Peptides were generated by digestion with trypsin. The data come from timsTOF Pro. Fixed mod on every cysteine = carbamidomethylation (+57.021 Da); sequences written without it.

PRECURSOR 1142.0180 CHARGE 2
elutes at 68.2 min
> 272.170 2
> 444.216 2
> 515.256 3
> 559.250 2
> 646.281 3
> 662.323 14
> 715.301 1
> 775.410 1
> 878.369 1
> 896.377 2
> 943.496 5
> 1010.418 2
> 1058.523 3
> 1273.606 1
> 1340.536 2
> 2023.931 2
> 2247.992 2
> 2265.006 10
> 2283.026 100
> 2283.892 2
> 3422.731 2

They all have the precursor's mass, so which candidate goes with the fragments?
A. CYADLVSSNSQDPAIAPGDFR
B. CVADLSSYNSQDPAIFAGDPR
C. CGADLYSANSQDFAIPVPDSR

Option B: CVADLSSYNSQDPAIFAGDPR. b and y ions with a match: 8 for A, 14 for B and 0 for C.

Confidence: 99%
Assignments:
y2+: 272.170
y4+: 444.216
y5+: 515.256
b5+: 559.250
b6+: 646.281
y6+: 662.323
b7-H2O+: 715.301
y7+: 775.410
b8-H2O+: 878.369
b8+: 896.377
y9+: 943.496
b9+: 1010.418
y10+: 1058.523
y12+: 1273.606
b12+: 1340.536
y19+: 2023.931
precursor+: 2283.026